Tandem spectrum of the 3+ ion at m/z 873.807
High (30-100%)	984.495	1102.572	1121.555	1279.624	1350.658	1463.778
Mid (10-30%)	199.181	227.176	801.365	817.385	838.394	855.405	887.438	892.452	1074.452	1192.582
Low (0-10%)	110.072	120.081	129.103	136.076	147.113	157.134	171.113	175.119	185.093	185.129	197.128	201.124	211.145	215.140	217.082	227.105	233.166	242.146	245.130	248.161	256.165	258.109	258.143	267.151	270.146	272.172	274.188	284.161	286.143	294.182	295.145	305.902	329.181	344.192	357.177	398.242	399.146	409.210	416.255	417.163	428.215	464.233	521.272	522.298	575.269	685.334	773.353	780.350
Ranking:
1. LIVSTLSEEALLASAHPFYLSETK, probability 90%
Modifications: none | Calculated monoisotopic mass: 2618.3843 Da | Matched intensity: 63% | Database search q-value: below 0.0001 | Neutral mass: 2618.399 Da
Explained peaks: 110.07 -> Imm-H, 120.08 -> Imm-F, 129.10 -> y(1)-H2O+, 136.08 -> Imm-Y, 147.11 -> y(1)+, 157.13 -> int. AL-CO, 185.13 -> int. AL, 197.13 -> int. TL-H2O, 199.18 -> a(2)+, 201.12 -> int. LS, 215.14 -> int. TL, 217.08 -> int. SE, 227.18 -> b(2)+, 248.16 -> y(2)+, 464.23 -> y(4)+, 521.27 -> int. PFYL, 887.44 -> y(7)+, 984.50 -> y(8)+, 1121.56 -> y(9)+, 1192.58 -> y(10)+, 1279.62 -> y(11)+, 1350.66 -> y(12)+, 1463.78 -> y(13)+

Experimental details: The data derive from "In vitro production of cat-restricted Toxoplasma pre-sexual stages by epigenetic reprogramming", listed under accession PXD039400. Species in the dataset: Homo sapiens and Toxoplasma gondii RH. Cleavage enzyme: trypsin. MS used: Q Exactive HF.